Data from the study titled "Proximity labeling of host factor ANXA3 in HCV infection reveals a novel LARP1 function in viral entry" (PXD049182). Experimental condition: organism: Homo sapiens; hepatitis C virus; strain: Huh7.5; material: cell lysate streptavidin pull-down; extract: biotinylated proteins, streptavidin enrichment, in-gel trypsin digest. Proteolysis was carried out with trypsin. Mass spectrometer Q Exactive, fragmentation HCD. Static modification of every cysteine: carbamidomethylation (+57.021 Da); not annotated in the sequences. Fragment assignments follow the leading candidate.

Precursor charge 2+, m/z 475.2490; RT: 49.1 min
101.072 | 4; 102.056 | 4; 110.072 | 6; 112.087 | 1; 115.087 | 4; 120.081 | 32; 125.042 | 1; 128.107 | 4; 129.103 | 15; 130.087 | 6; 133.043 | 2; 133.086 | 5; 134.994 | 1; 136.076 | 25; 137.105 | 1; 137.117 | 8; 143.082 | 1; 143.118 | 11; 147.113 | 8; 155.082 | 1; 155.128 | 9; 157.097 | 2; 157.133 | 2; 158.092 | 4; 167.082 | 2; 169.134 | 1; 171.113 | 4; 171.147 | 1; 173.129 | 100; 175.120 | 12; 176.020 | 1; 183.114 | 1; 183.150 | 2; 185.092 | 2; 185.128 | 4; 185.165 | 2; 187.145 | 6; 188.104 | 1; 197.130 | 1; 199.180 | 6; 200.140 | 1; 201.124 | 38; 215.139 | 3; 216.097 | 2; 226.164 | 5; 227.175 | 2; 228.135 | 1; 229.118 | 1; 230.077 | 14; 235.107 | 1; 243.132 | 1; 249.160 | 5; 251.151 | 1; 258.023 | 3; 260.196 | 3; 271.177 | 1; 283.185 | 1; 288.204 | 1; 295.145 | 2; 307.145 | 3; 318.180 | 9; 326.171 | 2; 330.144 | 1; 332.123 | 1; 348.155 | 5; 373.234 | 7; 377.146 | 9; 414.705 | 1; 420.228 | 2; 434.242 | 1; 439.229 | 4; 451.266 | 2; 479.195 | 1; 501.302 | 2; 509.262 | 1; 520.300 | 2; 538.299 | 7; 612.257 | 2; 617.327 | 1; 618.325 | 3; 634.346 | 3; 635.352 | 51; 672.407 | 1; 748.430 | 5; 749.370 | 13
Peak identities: 155.128 -> y1 +K[+8.0142]; 226.164 -> y2 +A; 373.234 -> y3 +F; 520.300 -> y4 +F; 634.346 -> y5 +N; 749.370 -> y6 +D; 201.124 -> b2 +SL; 137.117 -> y1-H2O; 617.327 -> y5-NH3; 183.114 -> b2-H2O; 173.129 -> a2; 377.146 -> internal-DNF; 120.081 -> imm. F
First choice: SLDNFFAK[+8.0142] (0.99)
Modified residues: a heavy SILAC label on K8; Theoretical neutral mass: 948.4796 Da; Explained intensity: 43%; Backbone bonds with an ion: 6 of 7; Neutral mass: 948.483 Da; Order not shown by the fragments: S1-L2